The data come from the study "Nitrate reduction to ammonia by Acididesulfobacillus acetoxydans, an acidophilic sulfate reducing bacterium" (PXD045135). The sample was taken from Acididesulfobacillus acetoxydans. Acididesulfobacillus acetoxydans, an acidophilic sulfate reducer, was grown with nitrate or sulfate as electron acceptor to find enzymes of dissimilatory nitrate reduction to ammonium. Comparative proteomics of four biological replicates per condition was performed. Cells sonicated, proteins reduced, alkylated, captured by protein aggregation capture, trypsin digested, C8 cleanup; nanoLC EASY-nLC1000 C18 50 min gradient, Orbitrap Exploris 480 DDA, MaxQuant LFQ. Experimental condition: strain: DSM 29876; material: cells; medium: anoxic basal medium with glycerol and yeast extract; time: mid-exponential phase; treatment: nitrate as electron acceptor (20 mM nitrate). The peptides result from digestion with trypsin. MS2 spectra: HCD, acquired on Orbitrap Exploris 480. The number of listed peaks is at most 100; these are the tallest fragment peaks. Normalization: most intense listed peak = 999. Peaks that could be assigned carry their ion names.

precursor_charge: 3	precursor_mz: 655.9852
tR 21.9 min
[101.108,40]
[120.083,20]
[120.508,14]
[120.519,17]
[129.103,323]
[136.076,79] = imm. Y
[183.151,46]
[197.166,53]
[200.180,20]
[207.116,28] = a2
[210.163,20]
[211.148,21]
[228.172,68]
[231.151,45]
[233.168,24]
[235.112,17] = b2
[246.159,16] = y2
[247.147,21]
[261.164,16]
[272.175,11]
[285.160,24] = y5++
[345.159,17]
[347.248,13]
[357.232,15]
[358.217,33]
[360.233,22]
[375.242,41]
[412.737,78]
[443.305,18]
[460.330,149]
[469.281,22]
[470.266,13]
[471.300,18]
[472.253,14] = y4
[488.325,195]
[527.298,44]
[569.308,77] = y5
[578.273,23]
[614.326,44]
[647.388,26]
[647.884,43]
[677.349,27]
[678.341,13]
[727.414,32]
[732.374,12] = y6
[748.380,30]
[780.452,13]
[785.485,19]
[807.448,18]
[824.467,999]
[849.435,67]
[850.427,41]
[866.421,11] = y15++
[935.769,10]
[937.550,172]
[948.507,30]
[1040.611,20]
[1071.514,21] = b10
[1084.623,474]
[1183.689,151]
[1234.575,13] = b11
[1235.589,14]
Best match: AYILAEHGSEYYPPEAR
P(correct): 90%
Mods: none | Elemental formula: C90H128N22O28 | Theoretical neutral mass: 1964.9268 Da | Mass error: +3.5 ppm | Intensity explained: 8% | Protein match: DNA topoisomerase 1 (topA, A0A8S0X0G0) | Position in protein: 316-332 | Observed mass: 1964.934 Da | Order taken from the database: A1-Y2, I3-E10, P14-E15, A16-R17
Probable second peptide in the scan: KVFLPLSGPTPR, 2+, precursor 656.40. Ions: b2 228.172, y2 272.175, b3 375.242, b4 488.325, y5 527.298, y6 614.326, y7 727.414, y8 824.467, y9 937.550, y10 1084.623, y11 1183.689